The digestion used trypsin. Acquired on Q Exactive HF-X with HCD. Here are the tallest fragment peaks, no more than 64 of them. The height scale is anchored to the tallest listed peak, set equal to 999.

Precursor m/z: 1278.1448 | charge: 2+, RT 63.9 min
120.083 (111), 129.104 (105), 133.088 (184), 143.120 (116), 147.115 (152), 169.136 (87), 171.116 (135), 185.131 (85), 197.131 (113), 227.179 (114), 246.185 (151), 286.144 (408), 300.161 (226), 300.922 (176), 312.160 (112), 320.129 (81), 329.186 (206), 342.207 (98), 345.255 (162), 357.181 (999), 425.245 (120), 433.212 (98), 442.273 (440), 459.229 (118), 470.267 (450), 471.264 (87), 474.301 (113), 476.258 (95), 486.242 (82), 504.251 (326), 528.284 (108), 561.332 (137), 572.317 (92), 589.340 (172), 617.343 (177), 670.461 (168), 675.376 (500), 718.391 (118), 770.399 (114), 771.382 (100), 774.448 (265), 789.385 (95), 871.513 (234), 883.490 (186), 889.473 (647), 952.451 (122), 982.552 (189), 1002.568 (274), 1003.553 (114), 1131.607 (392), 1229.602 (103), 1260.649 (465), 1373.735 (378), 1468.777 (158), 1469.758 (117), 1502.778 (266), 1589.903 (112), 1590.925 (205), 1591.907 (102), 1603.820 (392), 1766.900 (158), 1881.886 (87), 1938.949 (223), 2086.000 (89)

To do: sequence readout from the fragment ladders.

For the precursor at m/z 1278.1448 in charge state 2+, the neutral mass is 2554.275 Da.

The y-ion series, read from the C-terminus, with a start of 19.018 (water plus a proton):
y1 147.115: +128.097 = K
y2 246.185: +99.070 = V
y3 345.255: +99.070 = V
y4 474.301: +129.046 = E
y5 561.332: +87.031 = S
y6 675.376: +114.044 = N
y7 774.448: +99.072 = V
y8 889.473: +115.025 = D
y9 1002.568: +113.095 = L/I
y10 1131.607: +129.039 = E
y11 1260.649: +129.042 = E
y12 1373.735: +113.086 = L/I
y13 1502.778: +129.043 = E
y14 1603.820: +101.042 = T
y15 1766.900: +163.080 = Y
y17 1938.949: +172.049 = a gap consistent with D + G
y18 2086.000: +147.051 = F
Beyond the last y ion, up to the whole peptide (MH+): 469.28 = residues left unassigned

b ladder, starting at 1.007 for a proton, read from the N-terminus:
b2 171.116: +170.109 = a gap consistent with A + V, or G + L/I
b3 286.144: +115.028 = D
b4 357.181: +71.037 = A
b5 470.267: +113.086 = L/I
b6 617.343: +147.076 = F
b8 789.385: +172.042 = a gap consistent with D + G
b9 952.451: +163.066 = Y

That gives {170.109}DALF{172.042}YTELEELDVNSEVVK; these steps do not settle the rest. Each L may be isoleucine.

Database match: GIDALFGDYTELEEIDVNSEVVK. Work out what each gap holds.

- GI: calculated 170.106, observed 170.109
- GD: calculated 172.048, observed 172.042
The whole peptide comes to 2554.233 Da, against 2554.275 measured.

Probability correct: 99%
What each peak is: 357.181 b4 | 889.473 y8 | 675.376 y6 | 1260.649 y11 | 470.267 b5 | 442.273 a5 | 286.144 b3 | 1603.820 y14 | 1131.607 y10 | 1373.735 y12 | 1002.568 y9 | 1502.778 y13 | 774.448 y7 | 300.161 int(IDA) | 1938.949 y17 | 329.186 a4 | 617.343 b6 | 589.340 a6 | 345.255 y3 | 1766.900 y15 | 147.115 y1 | 246.185 y2 | 561.332 y5 | 171.116 b2 | 952.451 b9 | 143.120 a2 | 474.301 y4 | 120.083 imm(F) | 129.104 y1-H2O | 771.382 b8-H2O | 433.212 int(LFGD) | 789.385 b8 | 2086.000 y18 | 185.131 int(AL) | 320.129 int(FGD)